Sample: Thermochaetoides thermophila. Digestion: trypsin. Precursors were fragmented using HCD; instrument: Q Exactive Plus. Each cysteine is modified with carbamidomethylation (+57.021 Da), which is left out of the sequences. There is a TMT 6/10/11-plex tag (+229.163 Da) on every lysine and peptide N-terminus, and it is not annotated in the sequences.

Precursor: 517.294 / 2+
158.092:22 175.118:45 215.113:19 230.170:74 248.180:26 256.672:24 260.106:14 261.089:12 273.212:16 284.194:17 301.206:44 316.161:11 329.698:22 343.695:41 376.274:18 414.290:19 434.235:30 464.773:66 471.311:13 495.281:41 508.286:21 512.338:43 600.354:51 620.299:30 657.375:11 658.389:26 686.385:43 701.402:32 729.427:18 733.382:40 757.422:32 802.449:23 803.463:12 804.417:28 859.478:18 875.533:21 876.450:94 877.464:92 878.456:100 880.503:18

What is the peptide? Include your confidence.
AIGETTGR
Posterior probability: 99%

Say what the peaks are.
y1-NH3+ at 158.092 | y1+ at 175.118 | y2-NH3+ at 215.113 | cleaved tag at 230.170 | a1+ at 273.212 | b1+ at 301.206 | y3-NH3+ at 316.161 | b2+ at 414.290 | y4+ at 434.235 | b3+ at 471.311 | p-H2O++ at 508.286 | b4+ at 600.354 | y6+ at 620.299 | b5+ at 701.402 | y7+ at 733.382 | b6+ at 802.449 | b7+ at 859.478

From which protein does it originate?
DNA ligase (CTHT_0069830, G0SHF4, Chaetomium thermophilum), residues 275 to 282.

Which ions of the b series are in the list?
b1, b2, b3, b4, b5, b6 and b7.

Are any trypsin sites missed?
No missed cleavages.